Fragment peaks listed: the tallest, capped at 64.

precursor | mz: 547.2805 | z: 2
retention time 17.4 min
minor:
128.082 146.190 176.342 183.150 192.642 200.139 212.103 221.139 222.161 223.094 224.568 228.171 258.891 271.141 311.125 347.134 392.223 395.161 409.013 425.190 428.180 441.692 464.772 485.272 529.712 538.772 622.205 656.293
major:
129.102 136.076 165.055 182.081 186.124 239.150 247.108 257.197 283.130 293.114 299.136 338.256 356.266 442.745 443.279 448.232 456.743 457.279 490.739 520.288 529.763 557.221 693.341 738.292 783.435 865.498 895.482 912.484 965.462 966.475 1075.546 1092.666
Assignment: KKVPNSEEY, probability 0.99
Elemental formula: C48H76N12O17
Calculated mass: 1092.5451 Da
Precursor mass error: +1.2 ppm
Intensity explained: 46%
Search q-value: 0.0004
Neutral mass: 1092.546 Da
Order taken from the database: P4-E7
Identified fragments: 136.076 immonium Y, 182.081 y1, 212.103 int(PN), 228.171 int(KV), 257.197 b2, 293.114 y2-H2O, 299.136 int(PNS), 311.125 y2, 338.256 b3-H2O, 356.266 b3, 392.223 b7++, 428.180 int(PNSE), 448.232 b8-NH3++, 456.743 b8++, 538.772 prec-NH3++, 557.221 int(PNSEE), 738.292 y6, 783.435 b7, 912.484 b8, 965.462 y8

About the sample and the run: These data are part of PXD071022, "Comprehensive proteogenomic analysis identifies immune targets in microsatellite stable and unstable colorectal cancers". Taxon: Homo sapiens. Experimental condition: material: primary tumor tissue (colon); clinical group: colorectal adenocarcinoma; extract: HLA class I peptides (W6/32 immunoprecipitation). No digest: the peptides were measured without adding a protease. The mass spectrometer was Orbitrap Ascend.